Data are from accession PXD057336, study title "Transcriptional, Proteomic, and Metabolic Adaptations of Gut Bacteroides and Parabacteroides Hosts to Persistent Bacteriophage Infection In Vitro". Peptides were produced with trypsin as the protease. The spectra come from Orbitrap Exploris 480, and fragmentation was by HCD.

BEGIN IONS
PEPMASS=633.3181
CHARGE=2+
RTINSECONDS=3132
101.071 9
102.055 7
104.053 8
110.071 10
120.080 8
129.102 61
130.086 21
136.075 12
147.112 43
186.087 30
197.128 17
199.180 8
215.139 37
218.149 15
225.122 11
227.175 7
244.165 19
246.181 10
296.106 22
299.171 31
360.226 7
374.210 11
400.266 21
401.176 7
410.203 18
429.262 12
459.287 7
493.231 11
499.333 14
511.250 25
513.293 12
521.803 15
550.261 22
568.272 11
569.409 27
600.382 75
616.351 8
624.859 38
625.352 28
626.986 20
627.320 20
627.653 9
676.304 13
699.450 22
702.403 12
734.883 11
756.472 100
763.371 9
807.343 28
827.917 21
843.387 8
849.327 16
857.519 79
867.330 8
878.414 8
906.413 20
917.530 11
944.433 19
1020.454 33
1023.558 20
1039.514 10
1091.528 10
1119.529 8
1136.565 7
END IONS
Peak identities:
* 102.055 = imm E
* 104.053 = imm M
* 120.080 = imm F
* 129.102 = y1-H2O
* 130.086 = y1-NH3
* 147.112 = y1
* 246.181 = y2
* 360.226 = y3
* 401.176 = b3
* 459.287 = y4
* 676.304 = b6
* 807.343 = b7
* 878.414 = a8
* 906.413 = b8
* 1020.454 = b9
* 1091.528 = a10
* 1119.529 = b10
Candidate peptides:
#1 REDFGAMVNVK (prob. 0.99)
PTMs: none
Elemental formula: C54H88N16O17S
Monoisotopic mass: 1264.6234 Da
Precursor error: -1.4 ppm
Matched intensity: 23%
Protein match: Asparagine--tRNA ligase (asnS, A0A412XYM1)
Position in protein: 15-25
Protein's organism: Bacteroides intestinalis
Neutral mass: 1264.622 Da
Residues the ladder does not order: R1-D3, F4-A6